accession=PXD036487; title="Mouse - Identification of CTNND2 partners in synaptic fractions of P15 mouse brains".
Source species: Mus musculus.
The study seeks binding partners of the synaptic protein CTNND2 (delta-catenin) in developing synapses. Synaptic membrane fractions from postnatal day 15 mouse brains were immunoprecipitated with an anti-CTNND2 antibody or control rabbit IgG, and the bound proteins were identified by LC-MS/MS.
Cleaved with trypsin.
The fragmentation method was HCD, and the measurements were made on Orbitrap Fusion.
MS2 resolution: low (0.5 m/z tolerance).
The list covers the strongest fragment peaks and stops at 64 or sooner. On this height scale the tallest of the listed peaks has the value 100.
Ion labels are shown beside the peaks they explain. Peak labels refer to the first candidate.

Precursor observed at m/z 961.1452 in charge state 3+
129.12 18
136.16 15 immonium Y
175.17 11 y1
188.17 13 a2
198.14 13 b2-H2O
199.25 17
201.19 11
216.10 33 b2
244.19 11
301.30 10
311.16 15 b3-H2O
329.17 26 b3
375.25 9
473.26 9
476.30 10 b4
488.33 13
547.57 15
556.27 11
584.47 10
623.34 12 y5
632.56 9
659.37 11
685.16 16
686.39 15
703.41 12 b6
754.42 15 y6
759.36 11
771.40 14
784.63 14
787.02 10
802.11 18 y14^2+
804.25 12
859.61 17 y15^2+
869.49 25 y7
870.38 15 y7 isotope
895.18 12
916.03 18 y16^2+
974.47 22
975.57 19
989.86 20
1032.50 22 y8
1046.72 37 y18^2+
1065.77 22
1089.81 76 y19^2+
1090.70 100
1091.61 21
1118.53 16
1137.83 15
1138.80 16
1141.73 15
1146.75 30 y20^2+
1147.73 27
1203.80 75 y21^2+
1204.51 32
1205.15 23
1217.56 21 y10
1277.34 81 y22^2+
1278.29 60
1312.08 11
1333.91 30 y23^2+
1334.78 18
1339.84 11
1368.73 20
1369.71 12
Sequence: NTLFNLSNFLDKSGLQGYDMSTFIR
Posterior probability: 0.99
Formula: C129H197N33O40S
Calculated monoisotopic mass: 2880.4116 Da
Precursor mass error: +0.7 ppm
Backbone bonds with an ion: 15 of 24
Order not fixed by the main ion series: N1-T2, N8-F9, K12-L15, Q16-G17, S21-I24